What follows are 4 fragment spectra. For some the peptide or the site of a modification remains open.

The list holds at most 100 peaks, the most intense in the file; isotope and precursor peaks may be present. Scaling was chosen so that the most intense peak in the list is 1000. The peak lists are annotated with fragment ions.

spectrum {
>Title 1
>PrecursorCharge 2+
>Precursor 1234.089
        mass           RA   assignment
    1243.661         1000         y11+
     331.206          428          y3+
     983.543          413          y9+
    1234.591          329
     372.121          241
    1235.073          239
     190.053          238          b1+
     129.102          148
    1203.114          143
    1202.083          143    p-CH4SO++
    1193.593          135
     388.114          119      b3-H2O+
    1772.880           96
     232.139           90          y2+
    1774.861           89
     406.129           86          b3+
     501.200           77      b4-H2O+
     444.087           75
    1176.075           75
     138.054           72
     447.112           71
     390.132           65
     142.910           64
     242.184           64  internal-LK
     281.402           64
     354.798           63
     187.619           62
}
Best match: [+42.0106]-M[+15.9949]ESLKTDTEMPYPEVIVDVGR
Confidence in the match: moderate, 80%
Competing matches: [+42.0106]-MESLKTDTEM[+15.9949]PYPEVIVDVGR (very weak, 10%)

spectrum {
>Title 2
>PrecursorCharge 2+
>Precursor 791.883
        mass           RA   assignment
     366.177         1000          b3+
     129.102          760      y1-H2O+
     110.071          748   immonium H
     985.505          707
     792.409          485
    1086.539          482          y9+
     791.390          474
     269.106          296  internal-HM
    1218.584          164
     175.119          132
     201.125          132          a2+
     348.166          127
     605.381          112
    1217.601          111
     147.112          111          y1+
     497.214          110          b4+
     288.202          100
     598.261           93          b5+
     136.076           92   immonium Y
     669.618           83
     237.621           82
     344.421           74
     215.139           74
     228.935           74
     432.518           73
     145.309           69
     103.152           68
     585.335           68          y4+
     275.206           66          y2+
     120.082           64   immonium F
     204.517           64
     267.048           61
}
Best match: DIHMTPSTDFYKK
Confidence in the match: very strong, 99%

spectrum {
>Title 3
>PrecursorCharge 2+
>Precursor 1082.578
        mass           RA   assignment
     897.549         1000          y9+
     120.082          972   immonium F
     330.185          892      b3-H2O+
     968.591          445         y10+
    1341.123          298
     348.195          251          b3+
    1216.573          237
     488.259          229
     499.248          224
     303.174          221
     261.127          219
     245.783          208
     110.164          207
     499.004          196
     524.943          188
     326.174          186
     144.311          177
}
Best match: LSFIGTPYWMAPEVAAVALK
Confidence in the match: weak, 60%

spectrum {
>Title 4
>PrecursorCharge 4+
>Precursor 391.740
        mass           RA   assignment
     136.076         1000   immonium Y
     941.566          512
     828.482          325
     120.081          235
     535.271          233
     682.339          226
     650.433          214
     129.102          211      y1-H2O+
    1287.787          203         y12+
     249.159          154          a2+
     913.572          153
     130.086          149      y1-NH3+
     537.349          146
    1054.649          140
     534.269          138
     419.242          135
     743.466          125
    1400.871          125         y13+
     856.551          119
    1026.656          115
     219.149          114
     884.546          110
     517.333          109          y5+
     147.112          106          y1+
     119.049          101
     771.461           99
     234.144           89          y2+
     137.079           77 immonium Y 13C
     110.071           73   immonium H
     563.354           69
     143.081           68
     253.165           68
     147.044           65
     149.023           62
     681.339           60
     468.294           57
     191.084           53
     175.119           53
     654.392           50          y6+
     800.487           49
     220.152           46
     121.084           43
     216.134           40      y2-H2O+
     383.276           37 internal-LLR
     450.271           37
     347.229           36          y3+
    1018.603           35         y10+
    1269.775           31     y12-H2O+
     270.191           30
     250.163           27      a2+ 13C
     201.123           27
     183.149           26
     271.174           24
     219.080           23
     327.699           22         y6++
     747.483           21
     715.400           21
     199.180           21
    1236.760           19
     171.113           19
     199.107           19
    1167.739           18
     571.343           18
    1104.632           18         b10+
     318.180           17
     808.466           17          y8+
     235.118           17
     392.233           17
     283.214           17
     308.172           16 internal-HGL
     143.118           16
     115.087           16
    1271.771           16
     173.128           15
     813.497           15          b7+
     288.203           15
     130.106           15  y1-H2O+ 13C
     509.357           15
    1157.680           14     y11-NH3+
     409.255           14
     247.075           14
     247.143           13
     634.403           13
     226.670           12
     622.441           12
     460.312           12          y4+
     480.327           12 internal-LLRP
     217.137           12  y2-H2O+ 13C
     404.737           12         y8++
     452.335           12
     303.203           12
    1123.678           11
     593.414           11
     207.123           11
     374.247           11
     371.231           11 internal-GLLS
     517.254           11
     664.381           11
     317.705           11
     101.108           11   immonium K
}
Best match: YLLRPLGPHGLLSK
Confidence in the match: very strong, 99%

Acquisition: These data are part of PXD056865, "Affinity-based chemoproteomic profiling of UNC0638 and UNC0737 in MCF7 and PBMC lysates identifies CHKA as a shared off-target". Sample origin: Homo sapiens. Affinity-based chemoproteomics was used to find protein targets of the G9a/GLP inhibitor UNC0638 and its inactive control UNC0737. A biotinylated UNC0638 analogue on streptavidin beads enriched binders from MCF7 or PBMC lysates pre-incubated with DMSO, UNC0638 or UNC0737 as competitors. Enzyme used for proteolysis: trypsin. The mass spectrometer was Q Exactive. Charge deconvolution was applied to those fragments whose charge was readable.